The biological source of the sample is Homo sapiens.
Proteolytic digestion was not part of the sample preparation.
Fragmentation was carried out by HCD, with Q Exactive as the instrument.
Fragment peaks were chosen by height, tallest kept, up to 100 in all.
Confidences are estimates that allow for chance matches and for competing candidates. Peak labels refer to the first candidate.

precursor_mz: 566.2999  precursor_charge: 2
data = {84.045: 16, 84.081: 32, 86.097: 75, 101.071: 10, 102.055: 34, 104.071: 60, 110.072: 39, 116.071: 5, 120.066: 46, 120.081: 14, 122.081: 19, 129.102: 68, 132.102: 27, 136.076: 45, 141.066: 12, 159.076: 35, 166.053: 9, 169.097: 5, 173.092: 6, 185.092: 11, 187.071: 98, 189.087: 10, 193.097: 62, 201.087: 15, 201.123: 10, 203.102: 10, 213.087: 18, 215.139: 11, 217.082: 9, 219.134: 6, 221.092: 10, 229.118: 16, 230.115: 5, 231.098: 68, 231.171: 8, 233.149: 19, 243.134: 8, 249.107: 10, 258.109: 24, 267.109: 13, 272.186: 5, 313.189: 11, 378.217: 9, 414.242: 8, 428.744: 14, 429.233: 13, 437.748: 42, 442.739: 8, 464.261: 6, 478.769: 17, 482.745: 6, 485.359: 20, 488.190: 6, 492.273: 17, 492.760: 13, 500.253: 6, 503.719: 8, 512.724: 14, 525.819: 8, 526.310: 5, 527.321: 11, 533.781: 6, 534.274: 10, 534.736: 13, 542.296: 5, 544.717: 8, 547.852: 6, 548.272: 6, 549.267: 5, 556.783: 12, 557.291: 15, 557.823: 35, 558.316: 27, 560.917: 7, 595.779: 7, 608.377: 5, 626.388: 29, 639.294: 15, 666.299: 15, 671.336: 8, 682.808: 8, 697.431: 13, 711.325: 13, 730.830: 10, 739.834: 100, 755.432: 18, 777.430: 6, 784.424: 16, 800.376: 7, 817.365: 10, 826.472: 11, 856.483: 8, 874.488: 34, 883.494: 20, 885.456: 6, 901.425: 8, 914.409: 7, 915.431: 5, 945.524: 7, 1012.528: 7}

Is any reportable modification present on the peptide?
None.

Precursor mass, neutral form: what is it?
The neutral mass is 1130.585 Da, from (m/z − 1.00728) × 2.

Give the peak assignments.
* 84.045 = imm. E-H2O
* 84.081 = imm. K-NH3
* 86.097 = imm. L/I
* 102.055 = y1-H2O
* 120.066 = y1
* 159.076 = a2
* 187.071 = b2
* 230.115 = a3
* 231.098 = y2-H2O
* 249.107 = y2
* 258.109 = b3
* 313.189 = internal-PSK
* 428.744 = y8-H2O^2
* 429.233 = y8-NH3^2
* 437.748 = y8^2
* 464.261 = y9-H2O^2
* 527.321 = internal-PSKTL
* 557.291 = precursor-H2O^2
* 626.388 = internal-PSKTLV
* 671.336 = b7
* 777.430 = y7
* 784.424 = b8
* 856.483 = y8-H2O
* 874.488 = y8
* 883.494 = b9
* 945.524 = y9
* 1012.528 = b10

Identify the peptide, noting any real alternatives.
GEAPSKTLVET
P(correct): 99%
Alternative assignments: none found

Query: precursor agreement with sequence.
We calculate m/z 566.2982, so the error is +2.9 ppm.

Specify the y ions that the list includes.
y1, y2, y7, y8 and y9.

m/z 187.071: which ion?
m/z 187.071 is b2: the first 2 residues (GE), charge 1+.